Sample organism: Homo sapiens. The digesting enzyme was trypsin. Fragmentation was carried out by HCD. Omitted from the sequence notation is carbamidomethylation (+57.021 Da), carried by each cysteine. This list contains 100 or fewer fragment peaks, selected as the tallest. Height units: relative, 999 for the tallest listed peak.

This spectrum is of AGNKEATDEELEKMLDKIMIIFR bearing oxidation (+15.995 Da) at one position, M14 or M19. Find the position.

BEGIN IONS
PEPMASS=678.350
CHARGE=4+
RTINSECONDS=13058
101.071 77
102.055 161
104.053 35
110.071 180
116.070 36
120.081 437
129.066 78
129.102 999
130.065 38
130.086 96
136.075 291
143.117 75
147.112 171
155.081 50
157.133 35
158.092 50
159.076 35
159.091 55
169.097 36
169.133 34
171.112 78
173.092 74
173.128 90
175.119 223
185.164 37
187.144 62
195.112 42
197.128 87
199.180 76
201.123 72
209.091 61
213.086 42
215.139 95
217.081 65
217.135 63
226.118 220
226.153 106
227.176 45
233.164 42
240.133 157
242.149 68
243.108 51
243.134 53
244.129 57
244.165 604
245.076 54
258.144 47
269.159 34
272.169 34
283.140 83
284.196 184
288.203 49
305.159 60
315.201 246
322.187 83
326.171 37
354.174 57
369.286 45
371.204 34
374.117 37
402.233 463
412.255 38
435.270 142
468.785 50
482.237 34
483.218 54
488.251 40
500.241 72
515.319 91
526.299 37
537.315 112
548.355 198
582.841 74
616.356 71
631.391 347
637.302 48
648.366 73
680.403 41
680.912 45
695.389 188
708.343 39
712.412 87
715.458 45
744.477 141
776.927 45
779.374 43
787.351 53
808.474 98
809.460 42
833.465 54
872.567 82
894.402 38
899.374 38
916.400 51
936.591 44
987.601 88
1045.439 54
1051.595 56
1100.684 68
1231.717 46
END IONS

It is on M19, making the peptide AGNKEATDEELEKMLDKIM[+15.9949]IIFR. Judged by y(9) 2+ at 582.841, y(5) at 695.389 and y(6) at 808.474, the fit is to M19 and not to M14.

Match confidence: very strong, 99%
Fragment annotation:
101.07 a(2)
102.06 immonium E
104.05 immonium M
120.08 immonium F
129.07 b(2)
158.09 y(1)-NH3
175.12 y(1)
243.11 b(3)
305.16 y(2)-NH3
322.19 y(2)
354.17 b(4)-NH3
371.20 b(4)
374.12 internal-DEE
435.27 y(3)
468.79 y(7) 2+
482.24 b(5)-H2O
483.22 b(5)-NH3
488.25 internal-KMLD
500.24 b(5)
526.30 y(8) 2+
548.36 y(4)
582.84 y(9) 2+
631.39 y(5)-CH4SO
648.37 y(10) 2+
695.39 y(5)
708.34 b(13) 2+
712.41 y(11) 2+
744.48 y(6)-CH4SO
776.93 y(12) 2+
787.35 b(8)
808.47 y(6)
833.47 y(13) 2+
872.57 y(7)-CH4SO
899.37 b(9)-NH3
916.40 b(9)
987.60 y(8)-CH4SO
1045.44 b(10)
1051.60 y(8)
1100.68 y(9)-CH4SO
1231.72 y(10)-CH4SO